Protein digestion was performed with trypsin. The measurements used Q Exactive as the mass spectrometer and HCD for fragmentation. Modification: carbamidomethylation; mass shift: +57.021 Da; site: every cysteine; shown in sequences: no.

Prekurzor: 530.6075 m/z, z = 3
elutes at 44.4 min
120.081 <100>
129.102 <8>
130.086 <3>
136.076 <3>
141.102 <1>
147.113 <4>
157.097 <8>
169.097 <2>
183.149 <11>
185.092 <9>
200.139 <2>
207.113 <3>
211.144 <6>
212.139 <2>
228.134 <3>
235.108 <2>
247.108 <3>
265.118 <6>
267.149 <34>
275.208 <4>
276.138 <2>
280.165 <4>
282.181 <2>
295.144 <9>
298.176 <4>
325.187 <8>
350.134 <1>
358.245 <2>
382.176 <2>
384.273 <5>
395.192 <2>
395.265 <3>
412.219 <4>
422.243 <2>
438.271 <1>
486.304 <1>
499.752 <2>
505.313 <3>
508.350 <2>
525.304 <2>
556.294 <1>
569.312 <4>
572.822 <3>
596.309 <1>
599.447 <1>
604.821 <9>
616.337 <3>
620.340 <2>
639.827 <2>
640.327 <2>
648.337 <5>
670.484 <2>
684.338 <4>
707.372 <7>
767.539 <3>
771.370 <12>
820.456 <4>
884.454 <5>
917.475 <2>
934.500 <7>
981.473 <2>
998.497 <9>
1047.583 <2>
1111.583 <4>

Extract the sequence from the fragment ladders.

The precursor appears at m/z 530.6075 with charge 3+; its neutral mass is 1588.801 Da.

y ladder from the C-terminus, baseline water + proton = 19.018:
y1 147.113: +128.095 = K
y2 275.208: +128.095 = K
y3 422.243: +147.035 = M(+15.99)
y4 569.312: +147.069 = F
y5 684.338: +115.026 = D
y6 771.370: +87.032 = S
y7 884.454: +113.084 = L/I
y8 998.497: +114.043 = N
y9 1111.583: +113.086 = L/I
Interval from the last y ion to the full peptide (MH+): 478.22 = a gap (residues unknown)

b series, N-terminal residue first, counted from a proton (1.007):
b2 295.144: +294.137 = maybe F + F
b3 382.176: +87.032 = S

b 382.176 plus y 1111.583 differs from the neutral mass plus two protons by 97.06 = P

These steps get as far as [gap 294.137]SPLNLSDFM[Oxidation]KK, leaving the gaps open. Leu and Ile weigh the same, so both are written L.

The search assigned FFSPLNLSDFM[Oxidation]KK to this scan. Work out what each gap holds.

FF weighs 294.137, for the gap of 294.137.
Peptide mass: 1588.796 Da (calculated).

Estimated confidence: 0.99
Assigned peaks: 120.081 immonium F, 129.102 y1-H2O, 130.086 y1-NH3, 147.113 y1, 157.097 int SP-CO, 183.149 int PL-CO, 185.092 int SP, 200.139 int LN-CO, 207.113 int FS-CO, 211.144 int PL, 228.134 int LN, 235.108 int FS, 267.149 a2, 275.208 y2, 276.138 int M[Oxidation]K, 280.165 int SPL-H2O, 295.144 b2, 298.176 int SPL, 325.187 int PLN, 350.134 int SDF, 358.245 y3-CH4SO, 382.176 b3, 412.219 int SPLN, 422.243 y3, 438.271 int PLNL, 499.752 y8^2, 505.313 y4-CH4SO, 525.304 int PLNLS, 556.294 y9^2, 569.312 y4, 572.822 y10-CH4SO^2, 596.309 y10-NH3^2, 604.821 y10^2, 616.337 y11-CH4SO^2, 620.340 y5-CH4SO, 639.827 y11-NH3^2, 640.327 int PLNLSD, 648.337 y11^2, 684.338 y5, 707.372 y6-CH4SO, 771.370 y6, 820.456 y7-CH4SO, 884.454 y7, 934.500 y8-CH4SO, 981.473 y8-NH3, 998.497 y8, 1047.583 y9-CH4SO, 1111.583 y9